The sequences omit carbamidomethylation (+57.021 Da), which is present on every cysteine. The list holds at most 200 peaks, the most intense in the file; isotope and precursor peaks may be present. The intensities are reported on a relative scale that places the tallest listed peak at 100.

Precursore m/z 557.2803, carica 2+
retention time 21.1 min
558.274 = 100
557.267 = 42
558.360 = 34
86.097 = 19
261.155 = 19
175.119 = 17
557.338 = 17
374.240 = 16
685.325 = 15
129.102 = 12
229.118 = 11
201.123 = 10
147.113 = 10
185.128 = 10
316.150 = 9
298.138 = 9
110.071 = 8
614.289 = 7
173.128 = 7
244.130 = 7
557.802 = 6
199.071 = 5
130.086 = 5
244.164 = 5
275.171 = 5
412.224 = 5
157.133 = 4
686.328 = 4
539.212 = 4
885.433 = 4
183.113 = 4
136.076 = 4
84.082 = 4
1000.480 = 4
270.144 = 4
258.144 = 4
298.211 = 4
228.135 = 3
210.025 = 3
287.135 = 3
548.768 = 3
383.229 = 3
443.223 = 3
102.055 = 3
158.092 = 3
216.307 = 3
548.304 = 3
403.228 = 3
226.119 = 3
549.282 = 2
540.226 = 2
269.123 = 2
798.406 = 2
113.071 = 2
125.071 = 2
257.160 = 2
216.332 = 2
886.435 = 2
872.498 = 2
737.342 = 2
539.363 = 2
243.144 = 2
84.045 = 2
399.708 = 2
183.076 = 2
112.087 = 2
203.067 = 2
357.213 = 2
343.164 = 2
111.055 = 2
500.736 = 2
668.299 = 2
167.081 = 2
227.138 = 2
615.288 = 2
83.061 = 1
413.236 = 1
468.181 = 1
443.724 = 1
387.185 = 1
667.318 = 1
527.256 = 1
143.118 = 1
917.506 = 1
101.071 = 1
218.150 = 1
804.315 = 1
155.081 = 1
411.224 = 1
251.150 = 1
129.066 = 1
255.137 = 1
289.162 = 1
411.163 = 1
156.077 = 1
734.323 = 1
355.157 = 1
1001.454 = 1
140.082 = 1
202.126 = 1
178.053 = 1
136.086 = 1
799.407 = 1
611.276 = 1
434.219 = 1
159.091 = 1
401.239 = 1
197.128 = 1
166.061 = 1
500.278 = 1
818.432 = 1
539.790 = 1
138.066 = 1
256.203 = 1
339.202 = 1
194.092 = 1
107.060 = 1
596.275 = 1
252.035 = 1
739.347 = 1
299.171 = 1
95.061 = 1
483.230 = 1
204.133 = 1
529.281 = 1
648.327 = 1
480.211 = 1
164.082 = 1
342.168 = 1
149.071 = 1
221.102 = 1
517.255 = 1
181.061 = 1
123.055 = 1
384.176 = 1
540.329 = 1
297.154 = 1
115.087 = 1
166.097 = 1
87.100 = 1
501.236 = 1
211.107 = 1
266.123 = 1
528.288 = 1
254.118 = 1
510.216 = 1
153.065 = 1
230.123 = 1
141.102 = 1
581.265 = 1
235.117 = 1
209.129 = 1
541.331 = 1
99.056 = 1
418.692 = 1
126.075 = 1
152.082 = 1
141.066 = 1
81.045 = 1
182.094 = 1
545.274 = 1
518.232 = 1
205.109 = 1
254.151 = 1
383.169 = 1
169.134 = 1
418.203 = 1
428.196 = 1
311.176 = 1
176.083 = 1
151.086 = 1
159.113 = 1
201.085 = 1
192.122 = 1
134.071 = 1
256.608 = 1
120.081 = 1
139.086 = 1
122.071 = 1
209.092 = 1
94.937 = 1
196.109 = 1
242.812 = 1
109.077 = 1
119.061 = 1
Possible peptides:
- LDSLASDHQK - near certain
Mods: none
Molecular formula: C46H76N14O18
Explained intensity: 27%
Cleavages seen: 8 of 9
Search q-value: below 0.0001
Order not shown by the fragments: D7-H8
Fragment annotation:
y1 147.11
y2 275.17
y4 527.26
y5 614.29
y6 685.33
y6++ 343.16
y7 798.41
y7++ 399.71
y8 885.43
y8++ 443.22
y9++ 500.74
b2 229.12
b3 316.15
y1-H2O 129.10
y1-NH3 130.09
y2-H2O 257.16
y2-NH3 258.14
y5-H2O 596.28
y6-H2O 667.32
y6-NH3 668.30
y8-H2O++ 434.22
b2-H2O 211.11
b3-H2O 298.14
b4-H2O 411.22
a2 201.12
precursor-NH3++ 548.77
internal DSLA 387.19
internal ASDH 411.16
internal SDHQ 468.18
Imm-Q-NH3 84.05
Imm-K-NH3 84.08
Imm-L/I 86.10
Imm-Q 101.07
Imm-H 110.07
Imm-L/I isotope 87.10
a2 isotope 202.13
b2 isotope 230.12
y8++ isotope 443.72
y9++ isotope 501.24
y5 isotope 615.29
y6 isotope 686.33
y7 isotope 799.41
y8 isotope 886.44

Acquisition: Sample origin: Mus musculus. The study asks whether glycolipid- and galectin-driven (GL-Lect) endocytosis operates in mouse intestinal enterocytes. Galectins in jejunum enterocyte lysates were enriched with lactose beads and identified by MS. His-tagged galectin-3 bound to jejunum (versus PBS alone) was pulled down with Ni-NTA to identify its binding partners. Sample details: strain: C57BL/6; material: jejunum enterocytes. Digestion protease: trypsin. Which fragmentation method? HCD.